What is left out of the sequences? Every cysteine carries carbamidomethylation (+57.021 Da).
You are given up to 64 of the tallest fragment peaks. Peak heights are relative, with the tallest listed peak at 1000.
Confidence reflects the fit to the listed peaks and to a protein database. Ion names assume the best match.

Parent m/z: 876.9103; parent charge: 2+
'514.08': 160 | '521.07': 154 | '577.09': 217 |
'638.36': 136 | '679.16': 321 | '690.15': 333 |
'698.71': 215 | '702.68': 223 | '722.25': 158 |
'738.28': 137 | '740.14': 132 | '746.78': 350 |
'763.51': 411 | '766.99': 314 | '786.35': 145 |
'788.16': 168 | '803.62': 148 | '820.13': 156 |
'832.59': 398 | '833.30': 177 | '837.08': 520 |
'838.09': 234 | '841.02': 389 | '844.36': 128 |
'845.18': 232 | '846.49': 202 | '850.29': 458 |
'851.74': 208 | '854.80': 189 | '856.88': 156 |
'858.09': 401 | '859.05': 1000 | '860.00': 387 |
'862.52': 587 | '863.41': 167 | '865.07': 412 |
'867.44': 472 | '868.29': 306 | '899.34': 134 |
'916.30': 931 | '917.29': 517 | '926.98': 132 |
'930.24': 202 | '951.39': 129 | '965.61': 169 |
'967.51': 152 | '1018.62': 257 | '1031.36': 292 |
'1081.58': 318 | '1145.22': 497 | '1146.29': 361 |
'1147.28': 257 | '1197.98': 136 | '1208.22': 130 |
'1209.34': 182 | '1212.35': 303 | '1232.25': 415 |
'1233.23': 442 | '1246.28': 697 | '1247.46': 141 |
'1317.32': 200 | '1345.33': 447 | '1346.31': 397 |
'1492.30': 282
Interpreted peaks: 521.07 -> b4, 690.15 -> y6, 722.25 -> b6, 746.78 -> y13(2+), 820.13 -> b7-NH3, 837.08 -> b7, 838.09 -> b7 isotope, 867.44 -> parent-H2O(2+), 916.30 -> y8, 917.29 -> y8 isotope, 1031.36 -> y9, 1145.22 -> y10, 1146.29 -> y10 isotope, 1232.25 -> y11, 1246.28 -> b11-H2O, 1247.46 -> b11-H2O isotope, 1345.33 -> y12, 1346.31 -> y12 isotope, 1492.30 -> y13
Best hit: FIM[Oxidation]LSNDPESNLNDK 99%
PTMs: oxidation on M3
Monoisotopic mass: 1751.8036 Da
Precursor mass error: +1.4 ppm
Backbone bonds with an ion: 7 of 14
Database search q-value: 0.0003
Protein's organism: Ceratopteris richardii
Stretches of unproven order: F1-I2, P8-E9, S10-K15

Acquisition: Organism(s): Ceratopteris richardii. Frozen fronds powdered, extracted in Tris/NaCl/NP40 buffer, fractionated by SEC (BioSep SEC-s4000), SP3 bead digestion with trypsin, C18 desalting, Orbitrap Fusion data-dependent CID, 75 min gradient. Sample conditions: run type: fraction series; material: frond extract; extract: native extract, size exclusion chromatography. enzyme=trypsin. Spectra were acquired on Orbitrap Fusion. The fragment scans are low resolution (about ±0.5 m/z).